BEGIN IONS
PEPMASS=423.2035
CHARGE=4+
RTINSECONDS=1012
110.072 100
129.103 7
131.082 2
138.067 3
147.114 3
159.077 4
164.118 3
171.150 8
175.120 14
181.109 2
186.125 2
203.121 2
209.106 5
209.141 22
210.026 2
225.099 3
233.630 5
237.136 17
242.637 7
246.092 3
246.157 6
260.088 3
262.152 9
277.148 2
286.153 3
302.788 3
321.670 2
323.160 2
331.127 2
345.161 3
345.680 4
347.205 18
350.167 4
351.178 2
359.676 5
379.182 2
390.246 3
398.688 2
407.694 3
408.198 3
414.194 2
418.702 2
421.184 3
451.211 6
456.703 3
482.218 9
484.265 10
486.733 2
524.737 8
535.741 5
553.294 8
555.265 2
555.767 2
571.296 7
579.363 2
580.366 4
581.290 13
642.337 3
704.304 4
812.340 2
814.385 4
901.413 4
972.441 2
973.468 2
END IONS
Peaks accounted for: 175.12 -> y1 +R, 246.16 -> y2 +A, 347.21 -> y3 +T, 484.27 -> y4 +H, 242.64 -> y4^2+, 571.30 -> y5 +S, 286.15 -> y5^2+, 642.34 -> y6 +A, 321.67 -> y6^2+, 379.18 -> y7^2+ +D, 814.39 -> y8 +G, 407.69 -> y8^2+, 901.41 -> y9 +S, 451.21 -> y9^2+, 486.73 -> y10^2+ +A, 555.27 -> y11^2+ +H, 237.14 -> b2 +HV, 482.22 -> b4 +MN, 581.29 -> b5 +V, 359.68 -> b6^2+ +H, 524.74 -> b10^2+, 233.63 -> y4-18^2+, 277.15 -> y5-18^2+, 398.69 -> y8-18^2+, 350.17 -> b3-18, 209.14 -> a2, 553.29 -> a5, 418.70 -> precursor-18^4+, 131.08 -> int AS-28, 159.08 -> int AS, 181.11 -> int HA-28, 209.11 -> int HA, 225.10 -> int SH, 246.09 -> int MN, 260.09 -> int SGD, 331.13 -> int ASGD, 345.16 -> int VMN, 351.18 -> int NVH, 110.07 -> imm. H, 555.77 -> y11^2+ iso1
Call: HVMNVHASGDASHTAR
Conf.: firm, 99%
Modified residues: none | Molecular formula: C68H108N26O23S | Stretches of unproven order: H1-V2, M3-N4

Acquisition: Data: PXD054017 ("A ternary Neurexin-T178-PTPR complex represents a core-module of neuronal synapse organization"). Species listed for the study: Mus musculus and Rattus norvegicus. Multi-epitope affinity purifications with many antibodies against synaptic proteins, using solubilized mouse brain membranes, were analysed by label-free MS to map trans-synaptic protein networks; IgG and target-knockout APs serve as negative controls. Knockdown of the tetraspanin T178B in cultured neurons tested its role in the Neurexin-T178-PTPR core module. Proteins were cut into peptides with trypsin. Which fragmentation method? HCD.